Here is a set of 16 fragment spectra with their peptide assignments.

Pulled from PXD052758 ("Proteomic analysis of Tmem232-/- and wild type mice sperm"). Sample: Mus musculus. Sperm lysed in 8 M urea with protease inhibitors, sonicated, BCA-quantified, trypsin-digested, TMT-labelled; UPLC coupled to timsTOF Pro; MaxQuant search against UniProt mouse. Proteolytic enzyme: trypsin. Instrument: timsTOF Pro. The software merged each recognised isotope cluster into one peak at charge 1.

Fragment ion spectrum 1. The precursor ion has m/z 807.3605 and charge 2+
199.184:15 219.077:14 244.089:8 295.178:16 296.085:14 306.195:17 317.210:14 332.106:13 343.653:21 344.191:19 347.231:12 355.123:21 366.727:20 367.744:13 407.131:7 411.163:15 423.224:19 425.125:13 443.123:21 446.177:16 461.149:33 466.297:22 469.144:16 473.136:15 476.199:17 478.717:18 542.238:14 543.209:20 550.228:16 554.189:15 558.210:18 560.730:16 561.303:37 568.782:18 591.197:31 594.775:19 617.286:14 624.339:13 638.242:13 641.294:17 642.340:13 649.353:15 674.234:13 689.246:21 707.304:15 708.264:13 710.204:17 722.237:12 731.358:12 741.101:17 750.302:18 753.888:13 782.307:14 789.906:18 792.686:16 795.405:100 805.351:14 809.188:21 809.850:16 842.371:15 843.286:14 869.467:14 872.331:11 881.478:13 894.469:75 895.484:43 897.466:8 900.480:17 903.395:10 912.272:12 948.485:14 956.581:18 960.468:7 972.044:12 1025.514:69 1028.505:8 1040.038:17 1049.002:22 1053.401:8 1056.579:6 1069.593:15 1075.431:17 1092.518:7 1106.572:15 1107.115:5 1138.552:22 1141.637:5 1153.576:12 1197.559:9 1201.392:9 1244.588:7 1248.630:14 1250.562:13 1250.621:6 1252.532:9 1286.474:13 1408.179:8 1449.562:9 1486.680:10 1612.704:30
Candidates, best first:
- ESDEQMVAYWEVK, very strong, 99%
Observed mass: 1612.706 Da
Fragment assignments: b3+ (332.106), b4+ (461.149), AYWE internal (550.228), y4+ (561.303), y9-NH3++ (568.782), y6+ (795.405), b8-H2O+ (872.331), y7+ (894.469), y8+ (1025.514), b9+ (1053.401), y9+ (1153.576)

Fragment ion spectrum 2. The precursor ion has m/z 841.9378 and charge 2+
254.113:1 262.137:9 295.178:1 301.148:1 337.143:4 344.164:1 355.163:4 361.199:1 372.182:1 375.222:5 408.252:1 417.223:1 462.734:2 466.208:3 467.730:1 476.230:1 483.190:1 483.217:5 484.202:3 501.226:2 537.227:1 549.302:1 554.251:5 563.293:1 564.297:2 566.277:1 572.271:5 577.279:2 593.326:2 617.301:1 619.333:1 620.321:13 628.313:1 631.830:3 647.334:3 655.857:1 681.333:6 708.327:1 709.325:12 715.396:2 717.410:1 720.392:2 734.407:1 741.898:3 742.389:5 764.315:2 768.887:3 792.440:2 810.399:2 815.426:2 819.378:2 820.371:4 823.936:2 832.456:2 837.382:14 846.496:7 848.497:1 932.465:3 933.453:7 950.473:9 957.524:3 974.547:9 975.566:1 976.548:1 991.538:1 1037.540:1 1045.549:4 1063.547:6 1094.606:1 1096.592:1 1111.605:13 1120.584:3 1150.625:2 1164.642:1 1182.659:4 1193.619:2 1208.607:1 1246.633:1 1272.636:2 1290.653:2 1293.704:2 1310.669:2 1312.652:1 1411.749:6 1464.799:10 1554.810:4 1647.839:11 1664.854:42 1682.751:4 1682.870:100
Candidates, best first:
- EAATQAHQILGSTIDK, very strong, 99%
Observed mass: 1681.861 Da
Fragment assignments: b3-H2O+ (254.113), y2+ (262.137), ATQ internal (301.148), b4-H2O+ (355.163), y3+ (375.222), b5-H2O+ (483.217), b5-NH3+ (484.202), b5+ (501.226), b6-H2O+ (554.251), y5+ (563.293), b6+ (572.271), y6+ (620.321), y12-NH3++ (647.334), y12++ (655.857), a7+ (681.333), b7+ (709.325), y7-H2O+ (715.396), y14++ (741.898), b15++ (768.887), b8-H2O+ (819.378), b8-NH3+ (820.371), b8+ (837.382), y8+ (846.496), b9-H2O+ (932.465), b9-NH3+ (933.453), b9+ (950.473), y9-NH3+ (957.524), y9+ (974.547), b10-H2O+ (1045.549), b10+ (1063.547), y10+ (1111.605), b11+ (1120.584), y11-H2O+ (1164.642), y11+ (1182.659), b13-H2O+ (1290.653), y13+ (1411.749), y14-H2O+ (1464.799), precursor+ (1682.870)

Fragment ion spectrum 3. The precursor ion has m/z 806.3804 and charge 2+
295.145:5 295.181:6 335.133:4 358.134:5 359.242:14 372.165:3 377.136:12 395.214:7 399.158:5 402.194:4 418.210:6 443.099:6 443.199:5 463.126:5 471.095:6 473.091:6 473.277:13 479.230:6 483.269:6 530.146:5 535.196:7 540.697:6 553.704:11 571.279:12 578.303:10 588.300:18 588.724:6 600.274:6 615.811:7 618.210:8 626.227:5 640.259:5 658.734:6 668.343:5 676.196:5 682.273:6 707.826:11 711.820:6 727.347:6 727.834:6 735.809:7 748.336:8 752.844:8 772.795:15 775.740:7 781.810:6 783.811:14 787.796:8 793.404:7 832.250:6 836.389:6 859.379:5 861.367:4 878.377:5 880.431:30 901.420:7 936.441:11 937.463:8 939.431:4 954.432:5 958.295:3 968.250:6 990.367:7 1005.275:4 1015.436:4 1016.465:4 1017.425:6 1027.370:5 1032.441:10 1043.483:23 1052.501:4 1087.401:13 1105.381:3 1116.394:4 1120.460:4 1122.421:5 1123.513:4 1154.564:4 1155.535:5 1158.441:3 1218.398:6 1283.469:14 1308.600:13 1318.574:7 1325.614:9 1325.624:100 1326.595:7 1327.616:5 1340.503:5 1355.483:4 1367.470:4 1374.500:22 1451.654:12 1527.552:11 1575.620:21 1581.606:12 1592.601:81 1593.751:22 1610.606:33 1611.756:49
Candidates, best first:
- AAGSPGQYSQSFHFK, strong, 90%
Observed mass: 1610.746 Da
Fragment assignments: SFH internal (372.165), y4+ (578.303), y6+ (793.404), y7+ (880.431), b11-NH3+ (1017.425), y8+ (1043.483), y11-NH3+ (1308.600), b13+ (1318.574), y11+ (1325.624), y13-H2O+ (1451.654), precursor+ (1611.756)

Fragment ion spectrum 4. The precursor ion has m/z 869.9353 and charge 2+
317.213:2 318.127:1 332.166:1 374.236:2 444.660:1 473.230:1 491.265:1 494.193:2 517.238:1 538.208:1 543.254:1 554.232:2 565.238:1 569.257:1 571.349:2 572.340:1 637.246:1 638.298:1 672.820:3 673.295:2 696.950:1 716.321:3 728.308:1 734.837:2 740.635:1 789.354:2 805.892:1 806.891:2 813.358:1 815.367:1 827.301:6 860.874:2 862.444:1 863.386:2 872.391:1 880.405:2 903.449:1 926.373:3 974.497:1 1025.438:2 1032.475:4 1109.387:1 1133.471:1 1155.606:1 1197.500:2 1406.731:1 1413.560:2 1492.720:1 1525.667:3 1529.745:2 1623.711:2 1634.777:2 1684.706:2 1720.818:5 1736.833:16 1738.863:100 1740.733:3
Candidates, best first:
- KTEVLC[Carbamidomethyl]KDFEDGIGK, strong, 90%
Observed mass: 1737.856 Da
Fragment assignments: y3+ (317.213), y4+ (374.236), b5+ (571.349), y14++ (805.892), y8-NH3+ (863.386), y8+ (880.405), b8+ (974.497), y13-NH3+ (1492.720), precursor+ (1738.863)

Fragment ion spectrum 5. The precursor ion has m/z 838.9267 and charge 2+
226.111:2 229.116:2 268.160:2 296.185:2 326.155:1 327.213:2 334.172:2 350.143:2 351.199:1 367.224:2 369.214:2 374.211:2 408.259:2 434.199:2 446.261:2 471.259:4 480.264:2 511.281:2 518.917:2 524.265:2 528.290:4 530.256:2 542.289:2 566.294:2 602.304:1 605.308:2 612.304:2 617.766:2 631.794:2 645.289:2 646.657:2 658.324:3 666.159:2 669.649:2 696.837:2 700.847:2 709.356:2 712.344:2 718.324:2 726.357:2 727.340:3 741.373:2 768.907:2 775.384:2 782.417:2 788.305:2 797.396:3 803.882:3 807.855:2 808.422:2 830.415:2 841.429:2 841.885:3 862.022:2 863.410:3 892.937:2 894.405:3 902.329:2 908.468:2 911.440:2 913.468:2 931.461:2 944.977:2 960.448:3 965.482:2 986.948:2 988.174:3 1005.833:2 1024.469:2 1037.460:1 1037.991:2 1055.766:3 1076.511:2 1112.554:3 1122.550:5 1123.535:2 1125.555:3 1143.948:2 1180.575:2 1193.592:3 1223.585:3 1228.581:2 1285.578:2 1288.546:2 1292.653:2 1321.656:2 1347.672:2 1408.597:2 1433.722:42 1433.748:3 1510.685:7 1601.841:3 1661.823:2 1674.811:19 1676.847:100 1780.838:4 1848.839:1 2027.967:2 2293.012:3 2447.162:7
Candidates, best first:
- DKPITGEQIESFANK, strong, 90%
Observed mass: 1675.839 Da
Fragment assignments: y9-H2O++ (524.265), y5+ (566.294), y11++ (612.304), b7+ (741.373), y7+ (808.422), precursor-NH3++ (830.415), b9-NH3+ (965.482), y10+ (1122.550), b11-H2O+ (1180.575), y11+ (1223.585), y13+ (1433.722), precursor+ (1676.847)

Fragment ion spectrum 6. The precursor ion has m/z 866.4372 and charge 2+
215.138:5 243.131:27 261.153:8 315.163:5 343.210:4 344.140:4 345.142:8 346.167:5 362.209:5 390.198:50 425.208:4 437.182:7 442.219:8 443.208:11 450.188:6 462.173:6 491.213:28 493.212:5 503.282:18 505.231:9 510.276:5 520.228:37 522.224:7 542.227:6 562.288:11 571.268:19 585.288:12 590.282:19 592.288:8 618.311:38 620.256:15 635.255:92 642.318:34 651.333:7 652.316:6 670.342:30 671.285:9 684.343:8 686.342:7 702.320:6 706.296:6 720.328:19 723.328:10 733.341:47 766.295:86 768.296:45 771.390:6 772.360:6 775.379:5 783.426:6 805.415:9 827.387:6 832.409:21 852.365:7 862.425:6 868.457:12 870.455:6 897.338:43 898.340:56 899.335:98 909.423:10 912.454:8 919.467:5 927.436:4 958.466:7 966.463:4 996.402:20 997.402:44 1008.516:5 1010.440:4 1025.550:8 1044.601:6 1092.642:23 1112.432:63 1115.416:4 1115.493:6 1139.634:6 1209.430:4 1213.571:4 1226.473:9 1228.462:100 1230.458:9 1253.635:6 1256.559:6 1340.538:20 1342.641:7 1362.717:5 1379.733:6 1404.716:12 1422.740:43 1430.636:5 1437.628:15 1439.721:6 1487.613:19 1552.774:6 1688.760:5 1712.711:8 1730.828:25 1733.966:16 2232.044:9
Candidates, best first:
- EDVVQVLSSPAESSSVV, strong, 90%
Observed mass: 1730.860 Da
Fragment assignments: b3+ (344.140), b4-H2O+ (425.208), b4+ (443.208), b5+ (571.268), b6+ (670.342), y8+ (775.379), b7+ (783.426), y9+ (862.425), b8+ (870.455)

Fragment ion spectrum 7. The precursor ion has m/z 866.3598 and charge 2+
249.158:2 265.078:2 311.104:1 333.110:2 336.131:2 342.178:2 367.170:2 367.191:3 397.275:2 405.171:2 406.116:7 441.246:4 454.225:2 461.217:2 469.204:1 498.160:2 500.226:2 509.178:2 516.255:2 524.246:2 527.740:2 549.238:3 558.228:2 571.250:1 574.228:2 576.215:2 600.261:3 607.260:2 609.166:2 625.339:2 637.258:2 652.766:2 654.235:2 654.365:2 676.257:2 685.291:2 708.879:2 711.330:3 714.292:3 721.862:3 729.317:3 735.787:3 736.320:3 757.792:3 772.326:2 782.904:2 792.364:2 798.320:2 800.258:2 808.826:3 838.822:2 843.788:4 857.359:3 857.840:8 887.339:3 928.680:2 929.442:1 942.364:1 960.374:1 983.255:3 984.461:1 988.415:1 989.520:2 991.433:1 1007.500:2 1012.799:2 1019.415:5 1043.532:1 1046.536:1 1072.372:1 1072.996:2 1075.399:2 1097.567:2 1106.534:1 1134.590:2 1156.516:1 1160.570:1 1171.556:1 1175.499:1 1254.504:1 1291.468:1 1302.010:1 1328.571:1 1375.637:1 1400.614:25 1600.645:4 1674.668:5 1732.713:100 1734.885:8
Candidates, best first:
- ESDPFHSSSSDDFFK, strong, 90%
Observed mass: 1730.705 Da
Fragment assignments: y3+ (441.246), b5-H2O+ (558.228), b5+ (576.215), precursor-H2O++ (857.359), precursor-NH3++ (857.840), b8+ (887.339), y9+ (1019.415), b12+ (1291.468), y12+ (1400.614)

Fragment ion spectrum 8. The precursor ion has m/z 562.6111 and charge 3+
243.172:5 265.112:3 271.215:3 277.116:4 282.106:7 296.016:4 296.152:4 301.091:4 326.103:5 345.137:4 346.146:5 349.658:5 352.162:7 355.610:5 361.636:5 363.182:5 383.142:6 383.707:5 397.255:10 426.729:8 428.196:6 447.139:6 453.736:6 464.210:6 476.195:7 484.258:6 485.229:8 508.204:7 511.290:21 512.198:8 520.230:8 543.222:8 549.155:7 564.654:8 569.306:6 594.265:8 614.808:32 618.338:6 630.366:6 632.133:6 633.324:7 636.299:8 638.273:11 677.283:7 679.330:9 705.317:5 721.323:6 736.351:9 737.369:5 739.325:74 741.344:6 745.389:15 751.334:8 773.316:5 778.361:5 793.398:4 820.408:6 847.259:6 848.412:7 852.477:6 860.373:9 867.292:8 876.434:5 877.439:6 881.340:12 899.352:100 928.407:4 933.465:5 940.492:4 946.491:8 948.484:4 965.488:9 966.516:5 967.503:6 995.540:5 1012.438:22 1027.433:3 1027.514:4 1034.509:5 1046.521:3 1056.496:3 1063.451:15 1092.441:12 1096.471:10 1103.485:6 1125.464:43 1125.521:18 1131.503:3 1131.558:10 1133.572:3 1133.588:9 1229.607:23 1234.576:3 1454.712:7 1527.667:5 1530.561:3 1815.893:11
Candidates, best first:
- ITNEPPTGMYANLHK, strong, 90%
Observed mass: 1684.811 Da
Fragment assignments: y3+ (397.255), y4+ (511.290), y11++ (614.808), y12++ (679.330), y13++ (736.351), y6+ (745.389), y14-NH3++ (778.361), y7+ (876.434), y8+ (933.465), y9+ (1034.509), y10+ (1131.558)

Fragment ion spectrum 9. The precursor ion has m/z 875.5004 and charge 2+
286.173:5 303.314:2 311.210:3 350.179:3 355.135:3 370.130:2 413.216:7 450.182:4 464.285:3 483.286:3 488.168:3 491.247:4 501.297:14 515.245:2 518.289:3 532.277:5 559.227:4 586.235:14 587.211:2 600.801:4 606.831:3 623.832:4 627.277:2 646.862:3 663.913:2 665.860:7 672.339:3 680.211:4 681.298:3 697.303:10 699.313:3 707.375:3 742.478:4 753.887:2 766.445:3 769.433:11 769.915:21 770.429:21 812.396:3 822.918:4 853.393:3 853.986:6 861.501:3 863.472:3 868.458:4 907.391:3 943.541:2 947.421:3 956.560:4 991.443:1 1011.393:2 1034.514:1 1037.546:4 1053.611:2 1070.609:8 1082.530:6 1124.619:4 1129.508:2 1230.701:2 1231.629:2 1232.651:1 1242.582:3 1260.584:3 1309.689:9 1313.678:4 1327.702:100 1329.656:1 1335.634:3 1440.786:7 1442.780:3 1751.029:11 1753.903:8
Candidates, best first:
- VIPLPC[Carbamidomethyl]NDVIKPGTVK, strong, 90%
Observed mass: 1748.986 Da
Fragment assignments: y5-H2O+ (483.286), y5+ (501.297), y11-H2O++ (606.831), PC[Carbamidomethyl]NDVI internal (699.313), y7+ (742.478), y14++ (769.433), y9+ (956.560), y10-NH3+ (1053.611), y10+ (1070.609), b11-NH3+ (1232.651), y12-H2O+ (1309.689), y12+ (1327.702), y13+ (1440.786)

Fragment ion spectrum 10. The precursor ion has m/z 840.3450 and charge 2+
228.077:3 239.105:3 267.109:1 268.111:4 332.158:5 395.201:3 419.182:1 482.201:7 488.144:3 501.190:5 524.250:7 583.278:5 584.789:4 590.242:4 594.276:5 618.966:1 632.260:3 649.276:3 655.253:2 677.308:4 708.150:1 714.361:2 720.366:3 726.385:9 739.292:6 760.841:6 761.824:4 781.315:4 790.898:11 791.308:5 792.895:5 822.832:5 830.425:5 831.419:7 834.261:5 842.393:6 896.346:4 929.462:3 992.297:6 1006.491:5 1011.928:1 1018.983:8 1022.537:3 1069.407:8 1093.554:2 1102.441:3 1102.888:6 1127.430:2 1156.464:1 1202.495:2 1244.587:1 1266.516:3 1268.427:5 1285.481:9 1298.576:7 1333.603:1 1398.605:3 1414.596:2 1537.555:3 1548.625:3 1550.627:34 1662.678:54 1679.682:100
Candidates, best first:
- EHKESC[Carbamidomethyl]EMNWSDK, strong, 90%
Observed mass: 1678.675 Da
Fragment assignments: b2+ (267.109), b3+ (395.201), b4+ (524.250), y5-NH3+ (632.260), y8+ (1069.407), b9-H2O+ (1127.430), y10+ (1285.481), y12+ (1550.627), precursor+ (1679.682)

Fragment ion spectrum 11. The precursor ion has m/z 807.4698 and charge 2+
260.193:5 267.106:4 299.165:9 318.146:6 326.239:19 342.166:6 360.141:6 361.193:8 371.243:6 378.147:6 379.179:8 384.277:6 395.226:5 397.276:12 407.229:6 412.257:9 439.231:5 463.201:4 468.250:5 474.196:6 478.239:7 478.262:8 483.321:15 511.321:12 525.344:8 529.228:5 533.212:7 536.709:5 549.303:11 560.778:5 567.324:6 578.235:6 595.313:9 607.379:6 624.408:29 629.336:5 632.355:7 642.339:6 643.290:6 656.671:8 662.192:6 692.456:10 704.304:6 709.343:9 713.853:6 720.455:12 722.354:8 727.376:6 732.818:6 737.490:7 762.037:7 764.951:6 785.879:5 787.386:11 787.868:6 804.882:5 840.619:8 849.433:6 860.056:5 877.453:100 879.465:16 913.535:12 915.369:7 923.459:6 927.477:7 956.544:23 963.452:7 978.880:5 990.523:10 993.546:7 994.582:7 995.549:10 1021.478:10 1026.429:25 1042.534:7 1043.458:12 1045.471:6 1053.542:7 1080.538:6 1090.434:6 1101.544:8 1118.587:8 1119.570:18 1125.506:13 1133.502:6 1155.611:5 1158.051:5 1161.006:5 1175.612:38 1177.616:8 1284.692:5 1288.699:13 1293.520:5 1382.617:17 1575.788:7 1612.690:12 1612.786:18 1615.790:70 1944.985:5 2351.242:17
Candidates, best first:
- ILVLGQIPNTNIYR, strong, 90%
Observed mass: 1612.925 Da
Fragment assignments: b3+ (326.239), LGQI internal (412.257), y7++ (439.231), b6-NH3+ (607.379), b6+ (624.408), b7-NH3+ (720.455), b7+ (737.490), y7+ (877.453), y8+ (990.523), y9+ (1118.587), y10+ (1175.612), y11+ (1288.699)

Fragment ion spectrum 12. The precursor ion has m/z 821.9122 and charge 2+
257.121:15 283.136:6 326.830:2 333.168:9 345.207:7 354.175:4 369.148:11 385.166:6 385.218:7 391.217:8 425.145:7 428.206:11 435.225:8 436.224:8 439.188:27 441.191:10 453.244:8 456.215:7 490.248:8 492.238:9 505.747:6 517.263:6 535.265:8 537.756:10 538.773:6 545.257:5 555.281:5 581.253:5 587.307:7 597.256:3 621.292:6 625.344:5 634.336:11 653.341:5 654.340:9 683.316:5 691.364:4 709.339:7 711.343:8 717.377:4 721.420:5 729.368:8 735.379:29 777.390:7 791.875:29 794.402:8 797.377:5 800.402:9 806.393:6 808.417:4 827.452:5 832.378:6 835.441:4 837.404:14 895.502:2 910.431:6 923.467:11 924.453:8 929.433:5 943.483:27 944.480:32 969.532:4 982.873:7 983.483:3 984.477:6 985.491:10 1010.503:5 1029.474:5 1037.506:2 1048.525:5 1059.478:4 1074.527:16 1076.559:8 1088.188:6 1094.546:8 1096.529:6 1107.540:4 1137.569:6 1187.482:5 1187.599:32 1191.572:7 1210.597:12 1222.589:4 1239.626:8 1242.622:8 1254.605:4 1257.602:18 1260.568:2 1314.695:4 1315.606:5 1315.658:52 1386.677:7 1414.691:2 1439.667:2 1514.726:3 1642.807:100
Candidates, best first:
- ANAAGALMHATVTTEGK, very strong, 99%
Observed mass: 1641.810 Da
Fragment assignments: b3+ (257.121), y3+ (333.168), b6-NH3+ (439.188), b6+ (456.215), y5-H2O+ (517.263), y5+ (535.265), y10++ (537.756), y6+ (634.336), b8-NH3+ (683.316), b15-H2O++ (711.343), y7-H2O+ (717.377), y15++ (729.368), y7+ (735.379), y16-H2O++ (777.390), b9+ (837.404), y9+ (943.483), y10+ (1074.527), y11+ (1187.599), b13-H2O+ (1191.572), y13+ (1315.658), y14+ (1386.677), b15+ (1439.667), precursor+ (1642.807)

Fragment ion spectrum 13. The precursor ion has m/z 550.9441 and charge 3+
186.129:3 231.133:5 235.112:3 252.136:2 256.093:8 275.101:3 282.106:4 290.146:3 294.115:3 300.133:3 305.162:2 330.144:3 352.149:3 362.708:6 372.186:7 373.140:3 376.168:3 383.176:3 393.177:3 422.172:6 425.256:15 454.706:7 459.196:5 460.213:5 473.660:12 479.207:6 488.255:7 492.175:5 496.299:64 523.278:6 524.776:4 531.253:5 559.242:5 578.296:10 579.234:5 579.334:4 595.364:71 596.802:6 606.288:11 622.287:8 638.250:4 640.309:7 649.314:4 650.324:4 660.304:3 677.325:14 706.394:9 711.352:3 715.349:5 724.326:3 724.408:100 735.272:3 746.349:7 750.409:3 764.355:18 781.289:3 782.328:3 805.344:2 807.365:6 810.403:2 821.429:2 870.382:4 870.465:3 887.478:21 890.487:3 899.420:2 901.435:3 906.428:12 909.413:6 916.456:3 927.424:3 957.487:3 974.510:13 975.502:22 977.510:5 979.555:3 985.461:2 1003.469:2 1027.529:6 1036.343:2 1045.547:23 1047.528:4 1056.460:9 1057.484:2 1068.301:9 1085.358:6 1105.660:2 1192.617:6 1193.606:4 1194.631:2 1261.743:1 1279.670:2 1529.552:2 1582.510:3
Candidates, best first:
- GKGESFASYEVAHLR, very strong, 99%
Observed mass: 1649.810 Da
Fragment assignments: y6++ (362.708), b4+ (372.186), SFAS internal (393.177), y3+ (425.256), y4+ (496.299), y9++ (523.278), a6+ (578.296), y5+ (595.364), y10++ (596.802), b6+ (606.288), b7-NH3+ (660.304), b7+ (677.325), y6-H2O+ (706.394), y6+ (724.408), b8-H2O+ (746.349), b8+ (764.355), y7+ (887.478), a9+ (899.420), b9-H2O+ (909.413), b9+ (927.424), y8-NH3+ (957.487), y8+ (974.510), y9-H2O+ (1027.529), y9+ (1045.547), b10+ (1056.460), y10+ (1192.617)

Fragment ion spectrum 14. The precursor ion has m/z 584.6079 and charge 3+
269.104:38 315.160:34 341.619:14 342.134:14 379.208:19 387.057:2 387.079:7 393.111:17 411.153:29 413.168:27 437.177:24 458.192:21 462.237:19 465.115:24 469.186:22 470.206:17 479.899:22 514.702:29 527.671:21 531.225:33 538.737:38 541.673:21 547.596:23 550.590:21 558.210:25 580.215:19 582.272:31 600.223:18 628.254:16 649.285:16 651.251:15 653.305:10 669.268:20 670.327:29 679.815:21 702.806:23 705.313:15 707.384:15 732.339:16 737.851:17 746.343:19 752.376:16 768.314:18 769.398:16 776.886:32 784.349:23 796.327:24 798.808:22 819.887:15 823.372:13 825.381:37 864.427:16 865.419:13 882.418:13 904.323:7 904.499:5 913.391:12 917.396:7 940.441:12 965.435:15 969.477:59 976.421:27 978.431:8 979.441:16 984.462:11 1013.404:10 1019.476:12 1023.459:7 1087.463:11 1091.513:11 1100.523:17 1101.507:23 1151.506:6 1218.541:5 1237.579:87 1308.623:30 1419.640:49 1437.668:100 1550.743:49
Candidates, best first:
- NSIEAHMEAVHAEWK, very strong, 99%
Observed mass: 1750.802 Da
Fragment assignments: b3+ (315.160), AVHA internal (379.208), y3+ (462.237), EAHM internal (469.186), y5-NH3+ (653.305), y5+ (670.327), y6-NH3+ (752.376), y6+ (769.398), y8+ (969.477), y9+ (1100.523), y10+ (1237.579), y11+ (1308.623), b13+ (1419.640), y12+ (1437.668), y13+ (1550.743)

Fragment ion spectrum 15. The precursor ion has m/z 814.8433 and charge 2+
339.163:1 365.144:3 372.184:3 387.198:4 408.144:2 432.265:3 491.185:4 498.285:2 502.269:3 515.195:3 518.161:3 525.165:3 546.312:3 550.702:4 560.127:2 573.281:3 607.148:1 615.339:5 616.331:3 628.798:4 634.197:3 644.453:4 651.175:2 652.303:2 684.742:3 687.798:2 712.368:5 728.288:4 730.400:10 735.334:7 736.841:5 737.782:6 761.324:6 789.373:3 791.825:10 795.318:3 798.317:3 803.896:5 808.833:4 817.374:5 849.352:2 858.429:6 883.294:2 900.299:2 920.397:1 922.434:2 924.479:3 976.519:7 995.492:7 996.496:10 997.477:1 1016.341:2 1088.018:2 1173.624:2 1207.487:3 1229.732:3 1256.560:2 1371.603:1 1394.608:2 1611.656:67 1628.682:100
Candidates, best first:
- C[Carbamidomethyl]PDC[Carbamidomethyl]THENPLETR, strong, 90%
Observed mass: 1627.672 Da
Fragment assignments: y3-H2O+ (387.198), y5+ (615.339), y10++ (628.798), b5+ (634.197), y6-NH3+ (712.368), y7+ (858.429), b7+ (900.299), y8+ (995.492), y10+ (1256.560), y11+ (1371.603), precursor+ (1628.682)

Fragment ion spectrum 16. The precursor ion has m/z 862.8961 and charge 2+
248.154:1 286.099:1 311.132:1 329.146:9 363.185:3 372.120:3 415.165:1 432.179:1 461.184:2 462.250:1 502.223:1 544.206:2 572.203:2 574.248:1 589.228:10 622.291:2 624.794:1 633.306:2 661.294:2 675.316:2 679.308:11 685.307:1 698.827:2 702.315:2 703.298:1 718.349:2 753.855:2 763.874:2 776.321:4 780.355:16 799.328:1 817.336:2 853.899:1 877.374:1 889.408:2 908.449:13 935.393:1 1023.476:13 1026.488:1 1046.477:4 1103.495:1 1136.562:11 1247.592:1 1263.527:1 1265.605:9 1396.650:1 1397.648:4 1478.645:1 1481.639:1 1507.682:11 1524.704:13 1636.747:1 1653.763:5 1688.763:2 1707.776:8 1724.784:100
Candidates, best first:
- AEQMELDKTGC[Carbamidomethyl]VDTK, very strong, 99%
Observed mass: 1723.778 Da
Fragment assignments: b3-H2O+ (311.132), b3+ (329.146), y3+ (363.185), y4+ (462.250), b5-NH3+ (572.203), b5+ (589.228), y5+ (622.291), y11-NH3++ (624.794), y11++ (633.306), y6-H2O+ (661.294), y6+ (679.308), y12++ (698.827), b6+ (702.315), y13-H2O++ (753.855), y7+ (780.355), b7-H2O+ (799.328), b7+ (817.336), precursor-H2O++ (853.899), y8+ (908.449), y9+ (1023.476), b9+ (1046.477), b10+ (1103.495), y10+ (1136.562), y11-H2O+ (1247.592), b11+ (1263.527), y11+ (1265.605), y12+ (1396.650), y13-NH3+ (1507.682), y13+ (1524.704), y14+ (1653.763), precursor+ (1724.784)